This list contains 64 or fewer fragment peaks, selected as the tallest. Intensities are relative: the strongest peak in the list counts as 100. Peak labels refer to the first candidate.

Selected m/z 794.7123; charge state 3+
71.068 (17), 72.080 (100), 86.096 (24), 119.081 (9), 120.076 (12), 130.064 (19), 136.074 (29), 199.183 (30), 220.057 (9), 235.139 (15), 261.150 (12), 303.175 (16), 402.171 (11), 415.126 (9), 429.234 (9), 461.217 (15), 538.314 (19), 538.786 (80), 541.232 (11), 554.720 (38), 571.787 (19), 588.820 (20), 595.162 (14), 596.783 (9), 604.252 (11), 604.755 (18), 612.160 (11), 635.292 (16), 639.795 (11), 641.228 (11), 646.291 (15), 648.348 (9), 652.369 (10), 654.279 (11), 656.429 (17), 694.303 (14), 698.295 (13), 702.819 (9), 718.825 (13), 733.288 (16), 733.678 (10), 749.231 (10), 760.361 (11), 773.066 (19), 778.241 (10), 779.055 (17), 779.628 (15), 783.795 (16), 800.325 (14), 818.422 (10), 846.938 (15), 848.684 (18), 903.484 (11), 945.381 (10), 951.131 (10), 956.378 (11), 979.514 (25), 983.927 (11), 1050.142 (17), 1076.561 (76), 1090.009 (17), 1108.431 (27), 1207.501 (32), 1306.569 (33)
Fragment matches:
979.51  y9
1076.56  y10
538.79  y10²⁺
733.29  b6
945.38  b8
1108.43  b9
554.72  b9²⁺
1207.50  b10
604.25  b10²⁺
1306.57  b11
1090.01  b19²⁺
429.23  int(DSLL)
72.08  imm V
86.10  imm L/I
136.07  imm Y
Rank 1: MDSHVYPDYVVPPSYDSLLGK
Conf.: 90%
Close rivals: nothing close
PTMs: none; Theoretical neutral mass: 2381.1249 Da; Precursor mass error: -4.1 ppm; Explained intensity: 44%; Cleavages seen: 7 of 20; Protein match: Biotin carboxylase (L484_008219, W9RVM8); Precursor neutral mass: 2381.115 Da; Stretches of unproven order: M1-Y6, P7-D8, P13-L19, G20-K21

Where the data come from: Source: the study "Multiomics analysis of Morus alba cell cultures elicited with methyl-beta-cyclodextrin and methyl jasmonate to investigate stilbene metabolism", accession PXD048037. Sample: Morus alba. Sample conditions: material: suspension culture cells; extract: total protein, phenol extraction, tryptic digest. The protease used was trypsin. Mass spectrometer 6550 iFunnel Q-TOF LC/MS, fragmentation CID.